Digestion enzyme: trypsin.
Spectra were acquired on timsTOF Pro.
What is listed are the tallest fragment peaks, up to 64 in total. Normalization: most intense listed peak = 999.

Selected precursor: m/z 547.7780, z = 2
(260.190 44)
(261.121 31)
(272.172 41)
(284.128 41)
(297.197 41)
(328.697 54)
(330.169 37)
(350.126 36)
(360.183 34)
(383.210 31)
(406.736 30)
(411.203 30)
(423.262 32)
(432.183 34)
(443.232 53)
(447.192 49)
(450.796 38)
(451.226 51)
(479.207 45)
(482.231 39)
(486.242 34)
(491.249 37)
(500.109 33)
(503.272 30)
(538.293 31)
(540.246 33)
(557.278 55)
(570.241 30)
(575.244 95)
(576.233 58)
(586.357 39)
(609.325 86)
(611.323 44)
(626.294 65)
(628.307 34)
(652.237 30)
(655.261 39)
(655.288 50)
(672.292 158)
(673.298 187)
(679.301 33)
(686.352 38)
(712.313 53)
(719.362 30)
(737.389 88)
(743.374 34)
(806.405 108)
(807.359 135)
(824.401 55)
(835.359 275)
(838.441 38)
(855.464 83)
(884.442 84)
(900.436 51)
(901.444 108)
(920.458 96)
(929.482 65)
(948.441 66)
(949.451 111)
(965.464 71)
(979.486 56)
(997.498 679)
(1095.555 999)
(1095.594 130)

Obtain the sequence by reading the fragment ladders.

With m/z 547.7780 and charge 2+, the precursor has a neutral mass of 1093.541 Da.

Reading the y ions from the C-terminus, with water plus a proton (19.018) as the start:
y? 423.262: +404.244 = a gap of unknown composition
y? 538.293: +115.031 = D
y? 609.325: +71.032 = A
y? 737.389: +128.064 = Q
y? 900.436: +163.047 = Y
y? 997.498: +97.062 = P
From the end of the y ladder to the whole peptide (MH+): 97.05 = P

We read the b series from the N-terminus, starting from a proton (1.007):
b? 486.242: +485.235 = a gap of unknown composition
b? 557.278: +71.036 = A
b? 672.292: +115.014 = D
b? 835.359: +163.067 = Y
b? 948.441: +113.082 = L/I
From the last b ion up to MH+ less water: 128.10 = K

Match = PPYQADYLK, mass (calc.) = 1093.544 Da. The masses do not tell L from I, so that choice is not read from the ladders.

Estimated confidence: high
Fragment assignments: 360.183 is y6-H2O²⁺, 423.262 is y3, 486.242 is b4, 538.293 is y4, 540.246 is b5-NH3, 557.278 is b5, 575.244 is PYQAD internal, 609.325 is y5, 655.261 is b6-NH3, 672.292 is b6, 719.362 is y6-H2O, 737.389 is y6, 835.359 is b7, 900.436 is y7, 948.441 is b8, 979.486 is y8-H2O, 997.498 is y8